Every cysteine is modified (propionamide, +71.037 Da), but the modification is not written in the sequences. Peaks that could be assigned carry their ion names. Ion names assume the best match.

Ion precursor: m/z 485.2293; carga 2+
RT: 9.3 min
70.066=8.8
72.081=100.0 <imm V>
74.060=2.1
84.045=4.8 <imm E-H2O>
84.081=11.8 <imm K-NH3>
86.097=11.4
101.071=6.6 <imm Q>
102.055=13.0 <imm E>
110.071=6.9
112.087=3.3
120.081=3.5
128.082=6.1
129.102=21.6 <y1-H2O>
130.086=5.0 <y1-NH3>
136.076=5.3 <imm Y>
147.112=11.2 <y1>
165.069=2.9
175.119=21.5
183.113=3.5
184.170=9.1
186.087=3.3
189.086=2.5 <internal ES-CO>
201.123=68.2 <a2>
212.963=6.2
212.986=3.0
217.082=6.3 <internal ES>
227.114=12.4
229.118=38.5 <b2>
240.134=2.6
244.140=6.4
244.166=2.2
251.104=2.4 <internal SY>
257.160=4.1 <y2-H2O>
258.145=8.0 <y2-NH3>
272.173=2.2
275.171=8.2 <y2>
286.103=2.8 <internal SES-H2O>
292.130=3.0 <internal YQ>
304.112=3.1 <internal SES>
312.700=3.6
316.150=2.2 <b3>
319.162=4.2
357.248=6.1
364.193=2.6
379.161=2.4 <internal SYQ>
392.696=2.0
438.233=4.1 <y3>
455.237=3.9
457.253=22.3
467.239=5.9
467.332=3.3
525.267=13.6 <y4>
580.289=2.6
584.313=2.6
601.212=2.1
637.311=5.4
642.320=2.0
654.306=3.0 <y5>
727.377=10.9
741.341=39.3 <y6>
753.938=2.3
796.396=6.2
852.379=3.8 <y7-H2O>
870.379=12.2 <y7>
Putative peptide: VESESYQK
Estimated confidence: 99%
Monoisotopic mass: 968.4451 Da | Mass error: -1.1 ppm | Explained intensity: 66% | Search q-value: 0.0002 | Protein match: Enolase-phosphatase E1 (ENOPH1, Q0VD27) | Species: Bos taurus | Order not shown by the fragments: none

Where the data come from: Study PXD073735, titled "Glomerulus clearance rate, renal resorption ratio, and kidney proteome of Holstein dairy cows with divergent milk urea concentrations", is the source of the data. The biological material was derived from Bos taurus. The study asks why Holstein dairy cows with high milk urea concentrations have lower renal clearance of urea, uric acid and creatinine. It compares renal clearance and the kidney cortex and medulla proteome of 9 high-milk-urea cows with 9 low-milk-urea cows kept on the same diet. Conditions of this sample: strain: German Holstein; material: kidney cortex and medulla; medium: total mixed ration, 15% crude protein. Peptides were produced with trypsin as the protease. Data were collected on Q Exactive HF.